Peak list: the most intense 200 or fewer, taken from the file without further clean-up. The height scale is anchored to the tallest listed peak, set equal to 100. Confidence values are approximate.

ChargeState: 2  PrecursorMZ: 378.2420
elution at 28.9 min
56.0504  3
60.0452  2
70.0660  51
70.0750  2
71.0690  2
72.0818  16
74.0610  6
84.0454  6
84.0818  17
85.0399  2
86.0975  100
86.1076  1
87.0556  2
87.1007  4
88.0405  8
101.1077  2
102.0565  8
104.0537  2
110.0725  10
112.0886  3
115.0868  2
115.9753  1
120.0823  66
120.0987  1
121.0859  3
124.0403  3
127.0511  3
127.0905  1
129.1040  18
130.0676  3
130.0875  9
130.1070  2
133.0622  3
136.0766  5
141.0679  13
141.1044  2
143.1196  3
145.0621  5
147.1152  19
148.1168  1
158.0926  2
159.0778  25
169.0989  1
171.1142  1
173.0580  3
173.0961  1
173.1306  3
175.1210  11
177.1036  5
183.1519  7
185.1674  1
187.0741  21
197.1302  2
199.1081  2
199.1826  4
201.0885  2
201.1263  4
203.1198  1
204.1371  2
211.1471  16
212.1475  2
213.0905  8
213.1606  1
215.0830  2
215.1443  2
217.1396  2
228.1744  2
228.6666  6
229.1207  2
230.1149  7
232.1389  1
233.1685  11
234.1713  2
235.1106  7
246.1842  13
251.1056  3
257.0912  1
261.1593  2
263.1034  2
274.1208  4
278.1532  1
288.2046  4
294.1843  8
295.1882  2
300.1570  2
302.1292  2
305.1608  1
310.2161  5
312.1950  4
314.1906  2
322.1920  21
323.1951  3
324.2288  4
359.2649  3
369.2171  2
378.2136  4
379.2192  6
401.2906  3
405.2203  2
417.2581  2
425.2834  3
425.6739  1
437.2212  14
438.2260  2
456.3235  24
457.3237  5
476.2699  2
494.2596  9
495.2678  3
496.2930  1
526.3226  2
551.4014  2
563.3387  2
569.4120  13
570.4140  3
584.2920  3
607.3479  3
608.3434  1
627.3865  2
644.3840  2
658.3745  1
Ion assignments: y1 +K at 147.1152 | y2 +V at 246.1842 | y3 +L at 359.2649 | y4 +P at 456.3235 | y4++ at 228.6666 | y5 +L at 569.4120 | b2 +GE at 187.0741 | b3 +L at 300.1570 | y1-H2O at 129.1040 | y1-NH3 at 130.0875 | y2-H2O at 228.1744 | a2 at 159.0778 | int. LP-CO at 183.1519 | int. LV-CO at 185.1674 | int. LP at 211.1471 | int. LV at 213.1606 | int. PLV at 310.2161 | Imm-P at 70.0660 | Imm-V at 72.0818 | Imm-E-H2O at 84.0454 | Imm-K-NH3 at 84.0818 | Imm-L/I at 86.0975 | Imm-K at 101.1077 | Imm-E at 102.0565 | Imm-P isotope at 71.0690 | Imm-L/I isotope at 87.1007 | y1-H2O isotope at 130.1070 | y1 isotope at 148.1168 | y4 isotope at 457.3237 | y5 isotope at 570.4140
Interpretation: GELPLVK
How sure: highly likely, 95%
Other contenders: none
Calculated monoisotopic mass: 754.4589 Da; Error: +14.0 ppm; Intensity explained: 51%; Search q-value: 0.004; Protein: Cleavage and polyadenylation specificity factor subunit 1 (CPSF1, Q10570); Location: 841-847; Precursor neutral mass: 754.469 Da

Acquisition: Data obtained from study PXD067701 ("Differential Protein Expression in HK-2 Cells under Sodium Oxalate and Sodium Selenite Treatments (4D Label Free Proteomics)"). Sample species: Homo sapiens. Sample details: strain: HK-2; material: cells. The peptides come from proteins digested with trypsin. Setup: Q Exactive, HCD.